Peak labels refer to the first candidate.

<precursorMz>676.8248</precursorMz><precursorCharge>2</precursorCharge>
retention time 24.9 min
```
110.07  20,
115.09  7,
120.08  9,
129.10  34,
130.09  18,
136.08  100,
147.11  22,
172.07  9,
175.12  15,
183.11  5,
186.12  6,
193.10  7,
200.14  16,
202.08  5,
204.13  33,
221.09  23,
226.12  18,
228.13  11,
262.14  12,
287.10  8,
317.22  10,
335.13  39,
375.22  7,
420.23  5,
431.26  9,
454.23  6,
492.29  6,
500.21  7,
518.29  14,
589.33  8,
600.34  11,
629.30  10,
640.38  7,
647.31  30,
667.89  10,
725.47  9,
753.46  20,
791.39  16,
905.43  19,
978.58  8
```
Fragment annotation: 129.10 y1-H2O, 130.09 y1-NH3, 136.08 immonium Y, 147.11 y1, 172.07 GN internal, 186.12 y2-H2O, 193.10 a2, 200.14 NL-CO internal, 202.08 SN internal, 204.13 y2, 221.09 b2, 228.13 NL internal, 317.22 y3, 335.13 b3, 431.26 y4, 518.29 y5, 589.33 y6, 791.39 y8, 905.43 y9
Potential peptides:
1. YGNLNDSASNIGK | 99%
Modifications: none
Molecular formula: C56H89N17O22
Monoisotopic mass: 1351.6368 Da
Precursor mass error: -1.3 ppm
Protein match: BEM1-interacting protein 1 (BOI1, P38041)
Species: Saccharomyces cerevisiae
Precursor neutral mass: 1351.635 Da
Order not shown by the fragments: Y1-G2, D6-S7

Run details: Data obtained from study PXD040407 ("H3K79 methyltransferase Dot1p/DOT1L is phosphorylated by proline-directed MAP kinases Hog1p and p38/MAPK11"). Species sampled: Saccharomyces cerevisiae. The study maps sites on the H3K79 methyltransferase Dot1p that are phosphorylated by the MAP kinase Hog1p, using in vitro kinase assays with dead-kinase controls (Hog1p-K52R, Hog1p-D144A) to rule out co-purified kinases. This entry holds one run: Dot1p purified from a yeast hog1 slt2 double-knockout strain. Experimental condition: material: purified Dot1p protein (gel band). Protease for the digest: trypsin. Instrument: Q Exactive HF.